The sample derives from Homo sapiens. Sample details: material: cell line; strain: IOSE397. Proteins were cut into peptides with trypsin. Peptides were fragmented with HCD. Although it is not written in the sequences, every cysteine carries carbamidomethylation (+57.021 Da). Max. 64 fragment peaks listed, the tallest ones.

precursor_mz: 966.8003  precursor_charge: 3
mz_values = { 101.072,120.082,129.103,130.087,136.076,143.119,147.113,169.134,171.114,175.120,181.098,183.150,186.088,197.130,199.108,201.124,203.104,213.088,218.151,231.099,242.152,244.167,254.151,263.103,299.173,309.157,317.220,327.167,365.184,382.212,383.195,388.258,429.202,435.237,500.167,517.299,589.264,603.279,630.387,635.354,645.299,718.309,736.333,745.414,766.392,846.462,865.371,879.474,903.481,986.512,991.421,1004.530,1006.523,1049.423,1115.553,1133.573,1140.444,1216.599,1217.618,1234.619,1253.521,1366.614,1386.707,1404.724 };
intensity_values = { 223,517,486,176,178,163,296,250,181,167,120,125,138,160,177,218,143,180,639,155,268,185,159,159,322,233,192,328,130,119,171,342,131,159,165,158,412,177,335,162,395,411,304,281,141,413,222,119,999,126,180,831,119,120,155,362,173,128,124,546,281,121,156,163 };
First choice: FDPTQFQ[Deamidated]DCIIQGLTETGTDLEAVAK - near certain, 98%
Formula: C126H196N30O46S
Precursor error: +5.2 ppm
Organism: Homo sapiens
Stretches of unproven order: F1-D2, P3-Q5, D8-C9, G13-L14
Annotated peaks: 903.481: y9 | 1004.530: y10 | 218.151: y2 | 1234.619: y12 | 120.082: immonium F | 129.103: y1-H2O | 846.462: y8 | 589.264: b5 | 718.309: internal PTQFQ[Deamidated]D | 1133.573: y11 | 388.258: y4 | 630.387: y6 | 327.167: internal PTQ | 299.173: internal IQG | 736.333: b6 | 147.113: y1 | 1253.521: b10 | 745.414: y7 | 242.152: internal IQ | 309.157: internal PTQ-H2O | 101.072: immonium Q | 865.371: b7 | 201.124: y2-NH3 | 317.220: y3 | 171.114: internal GL | 213.088: internal DP | 199.108: internal PT | 603.279: internal PTQFQ[Deamidated] | 130.087: y1-NH3 | 1140.444: b9 | 143.119: internal GL-CO | 1404.724: y14 | 263.103: b2 | 517.299: y5 | 1386.707: y14-H2O | 1115.553: y11-H2O | 231.099: internal TE | 203.104: internal TE-CO | 186.088: internal QG | 429.202: internal DLEA | 1216.599: y12-H2O | 986.512: y10-H2O | 1366.614: b11 | 181.098: internal PT-H2O